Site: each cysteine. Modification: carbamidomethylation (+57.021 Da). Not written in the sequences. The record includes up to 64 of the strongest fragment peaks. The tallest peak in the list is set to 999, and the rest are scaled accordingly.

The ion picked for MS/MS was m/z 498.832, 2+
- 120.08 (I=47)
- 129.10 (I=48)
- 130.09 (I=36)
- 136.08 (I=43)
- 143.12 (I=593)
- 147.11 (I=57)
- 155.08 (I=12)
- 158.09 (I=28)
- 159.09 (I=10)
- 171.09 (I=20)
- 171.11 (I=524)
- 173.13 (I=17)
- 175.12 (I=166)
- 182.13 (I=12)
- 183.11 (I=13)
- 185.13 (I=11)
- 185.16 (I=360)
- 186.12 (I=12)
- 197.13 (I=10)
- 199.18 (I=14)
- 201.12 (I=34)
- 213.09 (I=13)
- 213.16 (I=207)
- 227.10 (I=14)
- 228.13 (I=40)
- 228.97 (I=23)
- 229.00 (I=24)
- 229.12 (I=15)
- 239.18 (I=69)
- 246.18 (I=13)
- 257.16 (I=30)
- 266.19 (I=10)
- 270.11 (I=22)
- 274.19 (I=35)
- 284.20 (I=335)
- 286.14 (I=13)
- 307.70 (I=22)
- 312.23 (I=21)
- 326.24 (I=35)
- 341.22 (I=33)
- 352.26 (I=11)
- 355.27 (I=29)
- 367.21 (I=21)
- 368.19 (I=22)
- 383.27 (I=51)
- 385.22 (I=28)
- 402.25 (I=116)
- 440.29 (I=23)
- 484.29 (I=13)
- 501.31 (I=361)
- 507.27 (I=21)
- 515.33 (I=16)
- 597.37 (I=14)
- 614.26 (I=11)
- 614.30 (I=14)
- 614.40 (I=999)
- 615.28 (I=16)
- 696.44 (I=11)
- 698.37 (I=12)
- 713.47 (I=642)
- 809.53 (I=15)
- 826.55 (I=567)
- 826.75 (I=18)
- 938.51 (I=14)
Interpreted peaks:
m/z 175.12: y1 +R
m/z 274.19: y2 +V
m/z 402.25: y3 +Q
m/z 501.31: y4 +V
m/z 614.40: y5 +L
m/z 307.70: y5++
m/z 713.47: y6 +V
m/z 826.55: y7 +L
m/z 171.11: b2 +AV
m/z 284.20: b3 +L
m/z 383.27: b4 +V
m/z 158.09: y1-NH3
m/z 257.16: y2-NH3
m/z 385.22: y3-NH3
m/z 484.29: y4-NH3
m/z 597.37: y5-NH3
m/z 696.44: y6-NH3
m/z 809.53: y7-NH3
m/z 266.19: b3-H2O
m/z 143.12: a2
m/z 355.27: a4
m/z 185.16: internal VL-CO
m/z 213.16: internal VL
m/z 228.13: internal VQ
m/z 312.23: internal VLV
m/z 326.24: internal LVL
m/z 341.22: internal LVQ
m/z 440.29: internal VLVQ
Shortlist:
1. AVLVLVQVR	99%
Modified residues: none; Elemental formula: C46H85N13O11; Monoisotopic mass: 995.6492 Da; Intensity explained: 87%; Cleavages seen: 7 of 8; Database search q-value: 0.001; Order not shown by the fragments: A1-V2

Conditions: Experimental condition: organism: Metallosphaera javensis; material: whole cells; treatment: none (host monoculture). Digest: trypsin. Tandem mass spectra were obtained on Orbitrap Exploris 480 by means of HCD fragmentation.